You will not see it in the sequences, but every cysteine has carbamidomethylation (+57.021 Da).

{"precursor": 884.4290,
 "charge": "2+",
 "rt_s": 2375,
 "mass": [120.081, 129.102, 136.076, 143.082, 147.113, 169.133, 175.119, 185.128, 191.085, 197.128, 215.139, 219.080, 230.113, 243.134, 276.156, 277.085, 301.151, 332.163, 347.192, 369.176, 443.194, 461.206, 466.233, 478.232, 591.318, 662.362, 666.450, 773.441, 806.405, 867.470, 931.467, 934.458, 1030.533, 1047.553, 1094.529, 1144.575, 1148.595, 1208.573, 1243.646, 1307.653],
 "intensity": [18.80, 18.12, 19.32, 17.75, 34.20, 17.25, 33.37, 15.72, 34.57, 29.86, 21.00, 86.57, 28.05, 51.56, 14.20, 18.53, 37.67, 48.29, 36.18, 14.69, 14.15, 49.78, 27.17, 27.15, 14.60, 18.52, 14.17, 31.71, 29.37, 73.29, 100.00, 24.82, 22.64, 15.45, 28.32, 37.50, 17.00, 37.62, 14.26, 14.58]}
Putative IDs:
  SMLEVNYPM[+15.9949]ENGIVR (fair, 75%)
Interpreted peaks: y1 = 175.119 | y8 = 931.467 | y8²⁺ = 466.233 | y9 = 1094.529 | y10 = 1208.573 | b2 = 219.080 | b3 = 332.163 | b4 = 461.206 | y8-CH4SO = 867.470 | y9-CH4SO = 1030.533 | y10-CH4SO = 1144.575 | y11-CH4SO = 1243.646 | b4-H2O = 443.194 | a2 = 191.085 | int. LE-CO = 215.139 | int. LE = 243.134 | int. M[+15.9949]E = 277.085 | imm Y = 136.076

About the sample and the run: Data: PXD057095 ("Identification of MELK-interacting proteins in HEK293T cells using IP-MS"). The sample analysed here came from Homo sapiens. Sample conditions: strain: HEK293T; material: cell lysate; extract: anti-FLAG immunoprecipitate, 3×FLAG peptide eluate; time: 48 h after transfection. Cleaved with trypsin. Acquisition details: instrument Q Exactive HF, fragmentation HCD.